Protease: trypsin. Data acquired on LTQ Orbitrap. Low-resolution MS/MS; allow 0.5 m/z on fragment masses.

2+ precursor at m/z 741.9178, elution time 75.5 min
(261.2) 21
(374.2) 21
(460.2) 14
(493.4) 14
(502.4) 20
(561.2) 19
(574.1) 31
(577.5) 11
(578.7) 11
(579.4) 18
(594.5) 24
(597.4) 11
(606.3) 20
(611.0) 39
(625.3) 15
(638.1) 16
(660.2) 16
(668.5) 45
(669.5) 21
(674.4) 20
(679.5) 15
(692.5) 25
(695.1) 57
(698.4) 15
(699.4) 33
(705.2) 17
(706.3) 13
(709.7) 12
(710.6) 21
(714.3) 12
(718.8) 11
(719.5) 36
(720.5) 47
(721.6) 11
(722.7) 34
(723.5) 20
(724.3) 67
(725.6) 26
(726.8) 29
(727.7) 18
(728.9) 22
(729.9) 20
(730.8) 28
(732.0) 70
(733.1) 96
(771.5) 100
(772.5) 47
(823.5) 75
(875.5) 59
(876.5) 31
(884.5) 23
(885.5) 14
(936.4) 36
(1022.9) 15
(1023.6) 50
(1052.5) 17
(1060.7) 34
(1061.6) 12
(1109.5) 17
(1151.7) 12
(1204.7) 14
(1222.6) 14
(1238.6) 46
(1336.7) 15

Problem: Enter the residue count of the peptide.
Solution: 13 residues in total.

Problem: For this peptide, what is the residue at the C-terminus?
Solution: Lysine, written K.

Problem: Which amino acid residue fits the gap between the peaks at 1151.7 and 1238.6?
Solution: A difference of 86.9 is observed; it matches serine (S), residue mass 87.0.

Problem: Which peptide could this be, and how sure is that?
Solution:
1. FPSQSITQTLINK[+6.0201]: very high

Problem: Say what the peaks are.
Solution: {"733.1": "parent-H2O++", "823.5": "y7", "1023.6": "y9", "1238.6": "y11", "668.5": "y12++", "936.4": "y8", "722.7": "y6", "594.5": "y5", "660.2": "b6", "460.2": "b4", "493.4": "y4", "1151.7": "y10"}

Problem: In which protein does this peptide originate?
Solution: Chromatin structure-remodeling complex protein RSC3 (RSC3, Q06639), residues 355 to 367.

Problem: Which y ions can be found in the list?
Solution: y4, y5, y6, y7, y8, y9, y10, y11 and y12.

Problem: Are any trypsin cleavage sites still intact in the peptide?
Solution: Count: 0.